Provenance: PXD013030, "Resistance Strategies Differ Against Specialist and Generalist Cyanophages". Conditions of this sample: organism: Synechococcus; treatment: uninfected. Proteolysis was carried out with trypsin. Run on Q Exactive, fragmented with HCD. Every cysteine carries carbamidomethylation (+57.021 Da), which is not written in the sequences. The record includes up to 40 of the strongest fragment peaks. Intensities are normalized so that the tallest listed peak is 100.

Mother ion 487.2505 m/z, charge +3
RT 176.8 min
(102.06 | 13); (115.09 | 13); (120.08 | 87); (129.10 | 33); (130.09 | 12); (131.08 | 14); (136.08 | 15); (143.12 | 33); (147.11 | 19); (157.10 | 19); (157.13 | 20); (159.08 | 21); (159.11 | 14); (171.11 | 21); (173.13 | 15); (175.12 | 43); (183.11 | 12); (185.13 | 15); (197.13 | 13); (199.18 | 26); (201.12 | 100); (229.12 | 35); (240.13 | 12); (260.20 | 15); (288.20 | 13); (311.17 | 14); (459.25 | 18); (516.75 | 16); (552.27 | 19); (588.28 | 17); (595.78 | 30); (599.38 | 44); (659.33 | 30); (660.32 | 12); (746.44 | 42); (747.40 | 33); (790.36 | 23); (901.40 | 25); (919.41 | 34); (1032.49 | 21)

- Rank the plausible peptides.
  #1 VGLSALT[+27.9949]MAEHFR, probability 90%

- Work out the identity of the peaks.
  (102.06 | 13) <E immonium>; (115.09 | 13) <?>; (120.08 | 87) <F immonium>; (129.10 | 33) <a2>; (130.09 | 12) <?>; (131.08 | 14) <int SA-CO>; (136.08 | 15) <?>; (143.12 | 33) <int GL-CO>; (147.11 | 19) <?>; (157.10 | 19) <b2>; (157.13 | 20) <int AL-CO>; (159.08 | 21) <int SA>; (159.11 | 14) <?>; (171.11 | 21) <int GL>; (173.13 | 15) <int LS-CO>; (175.12 | 43) <y1>; (183.11 | 12) <int LS-H2O>; (185.13 | 15) <int AL>; (197.13 | 13) <?>; (199.18 | 26) <?>; (201.12 | 100) <int LS>; (229.12 | 35) <?>; (240.13 | 12) <?>; (260.20 | 15) <?>; (288.20 | 13) <?>; (311.17 | 14) <?>; (459.25 | 18) <y3>; (516.75 | 16) <y8++>; (552.27 | 19) <y9++>; (588.28 | 17) <y4>; (595.78 | 30) <y10++>; (599.38 | 44) <?>; (659.33 | 30) <y5>; (660.32 | 12) <?>; (746.44 | 42) <?>; (747.40 | 33) <?>; (790.36 | 23) <y6>; (901.40 | 25) <y7-H2O>; (919.41 | 34) <y7>; (1032.49 | 21) <y8>

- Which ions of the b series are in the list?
  b2.

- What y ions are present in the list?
  y1, y3, y4, y5, y6, y7, y8, y9 and y10.

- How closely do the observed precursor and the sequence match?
  Expected m/z 487.2503; deviation +0.5 ppm.

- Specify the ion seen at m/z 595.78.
  m/z 595.78 is identified as y10++, representing the last 10 residues (SALTMAEHFR), charge 2+.